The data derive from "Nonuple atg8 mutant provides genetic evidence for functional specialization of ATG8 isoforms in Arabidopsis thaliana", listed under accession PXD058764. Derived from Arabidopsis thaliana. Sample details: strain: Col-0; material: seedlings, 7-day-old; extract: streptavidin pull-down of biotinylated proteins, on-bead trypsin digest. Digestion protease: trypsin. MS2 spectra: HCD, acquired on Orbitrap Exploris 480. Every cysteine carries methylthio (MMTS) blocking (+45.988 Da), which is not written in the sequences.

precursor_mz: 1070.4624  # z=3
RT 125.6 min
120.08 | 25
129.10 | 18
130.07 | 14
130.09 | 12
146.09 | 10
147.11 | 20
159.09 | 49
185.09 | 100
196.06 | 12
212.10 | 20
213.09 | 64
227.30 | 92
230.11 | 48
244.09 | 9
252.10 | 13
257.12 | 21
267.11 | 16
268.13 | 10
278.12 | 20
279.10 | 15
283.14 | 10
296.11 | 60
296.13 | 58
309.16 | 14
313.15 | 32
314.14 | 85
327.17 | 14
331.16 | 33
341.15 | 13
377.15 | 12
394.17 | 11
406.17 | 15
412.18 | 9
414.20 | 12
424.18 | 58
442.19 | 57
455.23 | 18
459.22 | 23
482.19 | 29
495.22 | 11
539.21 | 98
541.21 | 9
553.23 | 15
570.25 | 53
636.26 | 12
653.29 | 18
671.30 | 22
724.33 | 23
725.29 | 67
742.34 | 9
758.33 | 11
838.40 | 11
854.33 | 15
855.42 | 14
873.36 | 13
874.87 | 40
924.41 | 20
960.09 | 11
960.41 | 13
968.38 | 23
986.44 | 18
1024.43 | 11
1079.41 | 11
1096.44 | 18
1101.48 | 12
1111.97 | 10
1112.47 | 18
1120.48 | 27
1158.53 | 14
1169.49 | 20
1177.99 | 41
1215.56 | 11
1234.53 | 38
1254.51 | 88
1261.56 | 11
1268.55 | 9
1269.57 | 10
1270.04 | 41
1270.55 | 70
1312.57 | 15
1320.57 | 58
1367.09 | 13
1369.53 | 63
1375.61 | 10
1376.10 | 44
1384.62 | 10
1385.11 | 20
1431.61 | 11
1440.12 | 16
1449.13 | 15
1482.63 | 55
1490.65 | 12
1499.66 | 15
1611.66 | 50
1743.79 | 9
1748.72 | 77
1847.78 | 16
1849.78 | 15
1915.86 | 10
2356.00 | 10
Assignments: 147.11 is y(1), 296.11 is y(2), 482.19 is y(3), 539.21 is y(4), 725.29 is y(5), 854.33 is y(6), 968.38 is y(7), 1096.44 is y(8), 1254.51 is y(10), 1369.53 is y(11), 1482.63 is y(12), 1611.66 is y(13), 1748.72 is y(14), 874.87 is y(14)++, 1847.78 is y(15), 924.41 is y(15)++, 1120.48 is y(18)++, 1177.99 is y(19)++, 1234.53 is y(20)++, 1270.04 is y(21)++, 1320.57 is y(22)++, 213.09 is b(2), 314.14 is b(3), 442.19 is b(4), 570.25 is b(5), 671.30 is b(6), 742.34 is b(7), 855.42 is b(8), 129.10 is y(1)-H2O, 130.09 is y(1)-NH3, 1079.41 is y(8)-NH3, 1111.97 is y(18)-NH3++, 1169.49 is y(19)-NH3++, 1375.61 is y(23)-H2O++, 1376.10 is y(23)-NH3++, 1440.12 is y(24)-NH3++, 1490.65 is y(25)-NH3++, 296.13 is b(3)-H2O, 424.18 is b(4)-H2O, 553.23 is b(5)-NH3, 653.29 is b(6)-H2O, 724.33 is b(7)-H2O, 838.40 is b(8)-NH3, 1449.13 is b(25)-NH3++, 185.09 is a(2), 414.20 is a(4), 212.10 is int. TQ-H2O, 230.11 is int. TQ, 244.09 is int. NE, 257.12 is int. QQ, 267.11 is int. HE, 309.16 is int. PTQ-H2O, 327.17 is int. PTQ, 377.15 is int. DNF, 455.23 is int. PTQQ, 459.22 is int. TQQT, 495.22 is int. HELD, 120.08 is imm(F), 159.09 is imm(W), 1112.47 is y(18)-NH3++ iso1, 1270.55 is y(21)++ iso1
First choice: DPTQQTAIDNFMVHELDGTQNEWGWCK
Probability: 99%
Not ruled out: none
Precursor mass error: -1.1 ppm | Cleavages seen: 22 of 26 | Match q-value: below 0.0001